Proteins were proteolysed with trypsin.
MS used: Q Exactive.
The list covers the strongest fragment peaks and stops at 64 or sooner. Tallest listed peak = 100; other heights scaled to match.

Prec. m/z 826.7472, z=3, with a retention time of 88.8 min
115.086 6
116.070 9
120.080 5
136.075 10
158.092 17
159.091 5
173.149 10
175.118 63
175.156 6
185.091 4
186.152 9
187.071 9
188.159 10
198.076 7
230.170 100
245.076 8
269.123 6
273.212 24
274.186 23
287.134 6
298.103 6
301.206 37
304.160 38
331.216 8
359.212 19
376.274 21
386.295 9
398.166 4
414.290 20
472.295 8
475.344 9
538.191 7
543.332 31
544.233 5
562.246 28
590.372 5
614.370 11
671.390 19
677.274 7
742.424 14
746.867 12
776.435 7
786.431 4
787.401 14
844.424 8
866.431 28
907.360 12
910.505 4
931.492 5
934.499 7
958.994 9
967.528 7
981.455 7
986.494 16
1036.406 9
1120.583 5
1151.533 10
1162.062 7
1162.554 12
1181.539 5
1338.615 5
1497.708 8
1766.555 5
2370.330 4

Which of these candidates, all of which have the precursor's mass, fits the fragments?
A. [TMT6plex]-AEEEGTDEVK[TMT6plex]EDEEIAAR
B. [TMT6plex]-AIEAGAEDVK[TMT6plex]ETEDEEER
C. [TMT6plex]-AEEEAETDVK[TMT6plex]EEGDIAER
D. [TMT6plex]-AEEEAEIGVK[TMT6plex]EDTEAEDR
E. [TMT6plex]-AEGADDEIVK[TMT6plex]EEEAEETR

Best fit: B
Matched b and y ion counts: 2 for A, 16 for B, 3 for C, 2 for D and 2 for E.

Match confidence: secure
Assignments: 158.092 y1-NH3, 175.118 y1, 230.170 whole tag, 245.076 int. ED, 273.212 a1, 287.134 y2-NH3, 301.206 b1, 304.160 y2, 386.295 a2, 414.290 b2, 543.332 b3, 544.233 y4-H2O, 562.246 y4, 614.370 b4, 671.390 b5, 677.274 y5, 742.424 b6, 746.867 y10(2+), 786.431 b11(2+), 907.360 y7, 958.994 b14(2+), 986.494 b8, 1036.406 y8